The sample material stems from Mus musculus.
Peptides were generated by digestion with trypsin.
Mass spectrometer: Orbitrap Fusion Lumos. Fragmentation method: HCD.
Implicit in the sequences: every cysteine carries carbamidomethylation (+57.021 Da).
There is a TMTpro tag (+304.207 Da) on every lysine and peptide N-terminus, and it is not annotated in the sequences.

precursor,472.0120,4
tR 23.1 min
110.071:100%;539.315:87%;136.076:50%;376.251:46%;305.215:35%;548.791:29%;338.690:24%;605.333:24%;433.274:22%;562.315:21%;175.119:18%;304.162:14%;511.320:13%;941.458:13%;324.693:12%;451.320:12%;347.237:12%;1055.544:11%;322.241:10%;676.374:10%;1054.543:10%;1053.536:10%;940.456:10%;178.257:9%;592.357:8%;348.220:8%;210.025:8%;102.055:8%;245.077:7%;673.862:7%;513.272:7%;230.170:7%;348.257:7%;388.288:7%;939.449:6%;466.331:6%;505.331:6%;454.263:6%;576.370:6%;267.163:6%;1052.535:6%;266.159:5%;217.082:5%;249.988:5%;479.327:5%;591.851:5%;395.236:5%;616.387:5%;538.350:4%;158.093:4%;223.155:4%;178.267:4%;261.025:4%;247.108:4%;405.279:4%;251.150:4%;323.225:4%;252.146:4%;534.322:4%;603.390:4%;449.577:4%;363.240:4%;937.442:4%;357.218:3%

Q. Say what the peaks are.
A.
E immonium	102.055
H immonium	110.071
Y immonium	136.076
y1-NH3	158.093
y1	175.119
int(HL-CO)	223.155
int(HL)	251.150
y2	304.162
whole tag	305.215
b3++	338.690
a1	348.257
b1	376.251
b4++	395.236
y8+++	449.577
a2	511.320
y5++	513.272
b2	539.315
y6++	548.791
y7++	605.333
y8++	673.862
b3	676.374

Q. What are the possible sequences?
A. AYHLACKEER
Reliability: near certain, 99%
Also possible: n/a

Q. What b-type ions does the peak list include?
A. b1, b2, b3 and b4.

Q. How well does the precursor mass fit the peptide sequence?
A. The expected m/z is 472.0116, making the error +0.8 ppm.